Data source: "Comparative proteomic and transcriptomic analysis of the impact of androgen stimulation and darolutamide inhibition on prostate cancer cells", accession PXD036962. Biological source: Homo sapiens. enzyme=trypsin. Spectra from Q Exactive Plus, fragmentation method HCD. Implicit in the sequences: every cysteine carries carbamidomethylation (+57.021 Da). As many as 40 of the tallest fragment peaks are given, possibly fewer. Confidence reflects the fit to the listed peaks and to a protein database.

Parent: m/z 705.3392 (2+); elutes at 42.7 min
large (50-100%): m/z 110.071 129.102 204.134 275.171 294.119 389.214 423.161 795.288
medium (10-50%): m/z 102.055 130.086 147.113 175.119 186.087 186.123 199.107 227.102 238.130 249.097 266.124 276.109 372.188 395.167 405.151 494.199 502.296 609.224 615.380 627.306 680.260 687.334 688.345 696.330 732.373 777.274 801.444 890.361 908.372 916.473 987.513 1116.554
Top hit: (fo)-QHEADADLINAGK
Assignment confidence: 0.90
Molecular formula: C58H92N18O23 | Calculated monoisotopic mass: 1408.6583 Da | Mass error: +4.0 ppm | Share of listed intensity explained: 91% | Backbone bonds with an ion: 12 of 12 | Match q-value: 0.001 | Taxon: Homo sapiens | Observed mass: 1408.664 Da | Residues the ladder does not order: none
Fragment annotation:
- b2, 294.119
- imm H, 110.071
- b7, 795.288
- y4, 389.214
- b3, 423.161
- y2, 204.134
- y1-H2O, 129.102
- y3, 275.171
- b8, 908.372
- b2-H2O, 276.109
- y1, 147.113
- y10, 987.513
- b5, 609.224
- a2, 266.124
- prec-H2O²⁺, 696.330
- y4-NH3, 372.188
- b7-H2O, 777.274
- b4, 494.199
- y5, 502.296
- b8-H2O, 890.361
- y1-NH3, 130.086
- y11, 1116.554
- y6, 615.380
- b3-H2O, 405.151
- a3, 395.167
- y2-H2O, 186.123
- y9, 916.473
- imm E, 102.055
- b6, 680.260
- y8, 801.444
- y12²⁺, 627.306
- int NA, 186.087